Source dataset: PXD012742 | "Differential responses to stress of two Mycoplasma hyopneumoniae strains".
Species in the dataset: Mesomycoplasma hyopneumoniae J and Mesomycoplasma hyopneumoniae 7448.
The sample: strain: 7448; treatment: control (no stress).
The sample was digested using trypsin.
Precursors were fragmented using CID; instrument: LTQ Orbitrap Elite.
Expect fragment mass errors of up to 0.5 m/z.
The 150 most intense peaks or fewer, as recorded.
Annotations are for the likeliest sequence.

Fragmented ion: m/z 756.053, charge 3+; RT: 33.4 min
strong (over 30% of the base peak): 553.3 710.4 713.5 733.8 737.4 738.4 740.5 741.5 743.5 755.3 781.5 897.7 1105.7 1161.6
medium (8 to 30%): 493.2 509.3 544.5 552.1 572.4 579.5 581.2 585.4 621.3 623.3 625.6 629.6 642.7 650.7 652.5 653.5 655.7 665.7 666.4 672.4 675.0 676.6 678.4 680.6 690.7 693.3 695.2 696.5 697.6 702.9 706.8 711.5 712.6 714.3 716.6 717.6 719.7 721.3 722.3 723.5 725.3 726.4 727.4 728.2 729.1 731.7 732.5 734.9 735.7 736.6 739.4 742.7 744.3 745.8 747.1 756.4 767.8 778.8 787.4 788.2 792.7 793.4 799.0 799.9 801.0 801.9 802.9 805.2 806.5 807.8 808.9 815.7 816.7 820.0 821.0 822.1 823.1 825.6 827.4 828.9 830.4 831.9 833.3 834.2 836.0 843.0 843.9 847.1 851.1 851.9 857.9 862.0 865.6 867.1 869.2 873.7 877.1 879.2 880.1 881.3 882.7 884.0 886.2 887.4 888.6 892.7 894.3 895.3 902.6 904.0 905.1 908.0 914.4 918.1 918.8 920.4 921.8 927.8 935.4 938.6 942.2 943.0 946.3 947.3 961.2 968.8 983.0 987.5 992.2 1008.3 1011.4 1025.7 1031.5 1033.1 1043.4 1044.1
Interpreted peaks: 623.3: y5; 710.4: y6 +S; 781.5: y7 +A; 1105.7: y10 +PNI; 553.3: y10^2; 666.4: y12^2 +PE; 723.5: y13^2 +N; 961.2: y17^2; 493.2: b4; 693.3: b6 +SL; 935.4: b8 +KN; 1161.6: b10 +PE; 743.5: b13^2 +PNI; 711.5: y6 iso1
Best hit: SEEFSLKNPEPNIASATYLR
Confidence in the match: firm
PTMs: none | Intensity explained: 18% | Cleavages seen: 9 of 19 | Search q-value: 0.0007 | Source protein: tRNA(Met) cytidine acetate ligase (tmcAL, Q4AA71) | Measured neutral mass: 2265.137 Da | Order not fixed by the main ion series: S1-E3, S5-L6, P9-E10, P11-I13, A16-R20